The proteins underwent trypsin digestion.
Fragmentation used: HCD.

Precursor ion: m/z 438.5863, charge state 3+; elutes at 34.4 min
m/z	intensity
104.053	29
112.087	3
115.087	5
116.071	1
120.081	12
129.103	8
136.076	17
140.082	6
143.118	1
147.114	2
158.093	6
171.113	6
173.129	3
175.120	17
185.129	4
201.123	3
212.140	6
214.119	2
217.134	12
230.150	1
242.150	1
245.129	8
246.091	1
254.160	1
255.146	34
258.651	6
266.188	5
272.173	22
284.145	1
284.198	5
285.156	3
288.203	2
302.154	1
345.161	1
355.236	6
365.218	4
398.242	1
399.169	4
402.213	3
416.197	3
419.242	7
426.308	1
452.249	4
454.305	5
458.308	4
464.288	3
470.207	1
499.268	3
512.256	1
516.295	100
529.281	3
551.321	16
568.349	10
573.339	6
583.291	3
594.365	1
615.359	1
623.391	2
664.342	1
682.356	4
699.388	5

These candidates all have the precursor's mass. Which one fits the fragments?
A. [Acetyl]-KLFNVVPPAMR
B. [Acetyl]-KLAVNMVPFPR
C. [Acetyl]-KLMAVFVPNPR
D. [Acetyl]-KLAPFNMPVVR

Option B.

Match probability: 0.99
Peak identities:
- 104.053: imm M
- 112.087: imm R-NH3
- 120.081: imm F
- 143.118: a1
- 158.093: y1-NH3
- 171.113: b1
- 175.120: y1
- 185.129: int(LA)
- 214.119: int(VN)
- 217.134: int(PF-CO)
- 245.129: int(PF)
- 246.091: int(NM)
- 254.160: y2-H2O
- 255.146: y2-NH3
- 258.651: y4(2+)
- 266.188: b2-H2O
- 272.173: y2
- 284.198: b2
- 285.156: int(AVN)
- 345.161: int(VNM)
- 355.236: b3
- 398.242: int(LAVN)
- 402.213: y3-NH3
- 416.197: int(AVNM)
- 419.242: y3
- 426.308: a4
- 454.305: b4
- 499.268: y4-NH3
- 516.295: y4
- 551.321: b5-NH3
- 568.349: b5
- 615.359: y5
- 682.356: b6-NH3
- 699.388: b6